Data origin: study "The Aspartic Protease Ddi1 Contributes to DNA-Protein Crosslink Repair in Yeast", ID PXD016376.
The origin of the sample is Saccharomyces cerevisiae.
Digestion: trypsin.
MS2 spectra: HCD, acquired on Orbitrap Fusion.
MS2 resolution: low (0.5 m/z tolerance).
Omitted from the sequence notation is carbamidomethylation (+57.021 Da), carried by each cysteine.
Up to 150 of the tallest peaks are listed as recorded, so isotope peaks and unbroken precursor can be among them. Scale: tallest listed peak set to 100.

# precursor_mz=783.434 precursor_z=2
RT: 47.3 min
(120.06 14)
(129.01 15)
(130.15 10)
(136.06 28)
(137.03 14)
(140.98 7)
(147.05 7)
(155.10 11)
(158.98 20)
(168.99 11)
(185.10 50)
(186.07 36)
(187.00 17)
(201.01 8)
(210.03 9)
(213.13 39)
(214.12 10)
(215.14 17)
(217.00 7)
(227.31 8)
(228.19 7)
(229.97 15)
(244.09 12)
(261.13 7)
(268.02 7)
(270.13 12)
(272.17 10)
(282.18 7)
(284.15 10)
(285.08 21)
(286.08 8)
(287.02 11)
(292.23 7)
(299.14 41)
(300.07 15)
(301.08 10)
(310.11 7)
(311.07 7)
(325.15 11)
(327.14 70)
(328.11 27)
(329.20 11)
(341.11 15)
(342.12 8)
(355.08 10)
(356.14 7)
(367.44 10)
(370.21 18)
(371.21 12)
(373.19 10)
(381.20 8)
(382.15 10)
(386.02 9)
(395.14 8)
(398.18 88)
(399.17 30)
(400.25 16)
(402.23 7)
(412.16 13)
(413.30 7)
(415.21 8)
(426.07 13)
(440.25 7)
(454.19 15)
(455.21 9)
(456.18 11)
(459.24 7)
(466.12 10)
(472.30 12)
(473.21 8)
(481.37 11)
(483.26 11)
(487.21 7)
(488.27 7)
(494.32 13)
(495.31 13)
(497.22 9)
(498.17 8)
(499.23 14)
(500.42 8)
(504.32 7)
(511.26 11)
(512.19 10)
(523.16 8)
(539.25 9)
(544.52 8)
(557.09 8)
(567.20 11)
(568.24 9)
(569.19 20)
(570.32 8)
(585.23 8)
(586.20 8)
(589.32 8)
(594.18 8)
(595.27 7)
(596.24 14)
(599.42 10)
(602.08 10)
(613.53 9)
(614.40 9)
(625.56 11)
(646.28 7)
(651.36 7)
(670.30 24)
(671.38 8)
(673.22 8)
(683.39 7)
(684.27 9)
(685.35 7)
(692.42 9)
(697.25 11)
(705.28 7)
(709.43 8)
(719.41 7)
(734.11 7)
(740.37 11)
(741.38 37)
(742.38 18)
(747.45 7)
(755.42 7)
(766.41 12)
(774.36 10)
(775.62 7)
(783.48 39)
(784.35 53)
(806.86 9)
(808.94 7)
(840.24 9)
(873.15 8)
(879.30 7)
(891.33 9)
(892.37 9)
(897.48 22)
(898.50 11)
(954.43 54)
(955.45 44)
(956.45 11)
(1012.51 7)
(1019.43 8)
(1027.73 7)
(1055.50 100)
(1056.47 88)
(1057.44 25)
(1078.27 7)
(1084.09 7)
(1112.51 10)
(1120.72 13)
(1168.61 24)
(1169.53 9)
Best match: VINAITGGVATDIADK[Label:13C(6)15N(2)]
Match confidence: high, 99%
Modifications: a heavy SILAC label on K16 | Calculated monoisotopic mass: 1564.8552 Da | Taxon: Saccharomyces cerevisiae | Neutral mass: 1564.853 Da
Fragment annotation: y1 = 155.10 | y2 = 270.13 | y3 = 341.11 | y4 = 454.19 | y5 = 569.19 | y6 = 670.30 | y7 = 741.38 | y9 = 897.48 | y10 = 954.43 | y11 = 1055.50 | y12 = 1168.61 | b2 = 213.13 | b3 = 327.14 | b4 = 398.18 | b5 = 511.26 | b12 = 1112.51 | b3-NH3 = 310.11 | b4-NH3 = 381.20 | b5-NH3 = 494.32 | b7-H2O = 651.36 | b8-NH3 = 709.43 | a2 = 185.10 | a3 = 299.14 | a4 = 370.21 | a5 = 483.26 | precursor-H2O 2+ = 774.36 | b4 M+1 = 399.17 | y5 M+1 = 570.32 | y6 M+1 = 671.38 | y7 M+1 = 742.38 | y9 M+1 = 898.50 | y12 M+1 = 1169.53